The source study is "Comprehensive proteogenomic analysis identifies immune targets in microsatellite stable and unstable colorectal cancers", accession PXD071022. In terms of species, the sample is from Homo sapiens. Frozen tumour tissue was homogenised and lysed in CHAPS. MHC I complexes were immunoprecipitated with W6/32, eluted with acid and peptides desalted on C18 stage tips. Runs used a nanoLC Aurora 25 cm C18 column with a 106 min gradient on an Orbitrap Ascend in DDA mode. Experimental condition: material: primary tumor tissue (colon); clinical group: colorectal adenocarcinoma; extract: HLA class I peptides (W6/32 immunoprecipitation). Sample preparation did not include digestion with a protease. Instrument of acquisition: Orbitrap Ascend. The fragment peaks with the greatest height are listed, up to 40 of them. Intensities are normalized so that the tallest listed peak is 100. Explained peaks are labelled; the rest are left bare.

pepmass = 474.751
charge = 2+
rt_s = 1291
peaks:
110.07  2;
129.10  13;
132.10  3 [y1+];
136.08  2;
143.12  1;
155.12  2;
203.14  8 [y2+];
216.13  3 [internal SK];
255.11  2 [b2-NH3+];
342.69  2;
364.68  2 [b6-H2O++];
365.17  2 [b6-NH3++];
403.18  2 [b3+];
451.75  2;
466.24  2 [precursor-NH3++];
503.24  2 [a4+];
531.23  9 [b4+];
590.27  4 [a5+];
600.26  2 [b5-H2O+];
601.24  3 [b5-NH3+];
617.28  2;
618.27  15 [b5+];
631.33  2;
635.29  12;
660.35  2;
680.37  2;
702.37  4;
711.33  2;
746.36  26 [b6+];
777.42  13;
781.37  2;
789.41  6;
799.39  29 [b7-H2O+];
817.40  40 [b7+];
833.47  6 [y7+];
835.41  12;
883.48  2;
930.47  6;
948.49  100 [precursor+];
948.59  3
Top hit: DRMQSKAL - near certain
Modifications: none
Chemical formula: C38H69N13O13S
Protein match: von Willebrand factor A domain-containing protein 5A (VWA5A, O00534)
Position in protein: 448-455
Measured neutral mass: 947.487 Da
Residues the ladder does not order: R2-M3